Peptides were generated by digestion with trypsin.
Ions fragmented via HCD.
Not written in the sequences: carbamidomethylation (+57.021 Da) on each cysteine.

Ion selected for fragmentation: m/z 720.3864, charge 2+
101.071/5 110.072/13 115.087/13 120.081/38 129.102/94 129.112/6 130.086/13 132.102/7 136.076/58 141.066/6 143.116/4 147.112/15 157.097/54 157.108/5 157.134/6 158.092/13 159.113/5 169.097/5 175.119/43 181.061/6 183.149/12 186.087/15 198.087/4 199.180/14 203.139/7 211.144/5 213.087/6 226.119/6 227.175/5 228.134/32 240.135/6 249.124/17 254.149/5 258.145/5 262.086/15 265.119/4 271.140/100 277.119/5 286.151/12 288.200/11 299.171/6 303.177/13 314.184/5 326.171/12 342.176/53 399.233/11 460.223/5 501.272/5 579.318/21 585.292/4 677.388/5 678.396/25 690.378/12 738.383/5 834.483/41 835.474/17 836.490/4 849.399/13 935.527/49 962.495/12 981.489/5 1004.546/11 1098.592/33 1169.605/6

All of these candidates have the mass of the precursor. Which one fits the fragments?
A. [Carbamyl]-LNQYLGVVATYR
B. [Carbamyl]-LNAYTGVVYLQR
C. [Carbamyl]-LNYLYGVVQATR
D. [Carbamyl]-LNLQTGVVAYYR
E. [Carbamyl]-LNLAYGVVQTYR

Selected: B, [Carbamyl]-LNAYTGVVYLQR. Matched b and y ions by option: 3 for A, 10 for B, 3 for C, 3 for D and 3 for E.

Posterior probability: 0.99
Interpreted peaks: 101.07 [imm. Q], 129.10 [a1], 136.08 [imm. Y], 157.10 [b1], 157.11 [y1-H2O], 158.09 [y1-NH3], 175.12 [y1], 186.09 [internal NA], 240.14 [internal TGV-H2O], 258.15 [internal TGV], 265.12 [internal YT], 271.14 [b2], 286.15 [y2-NH3], 303.18 [y2], 314.18 [a3], 342.18 [b3], 399.23 [y3-NH3], 579.32 [y4], 678.40 [y5], 834.48 [y7], 935.53 [y8], 1098.59 [y9]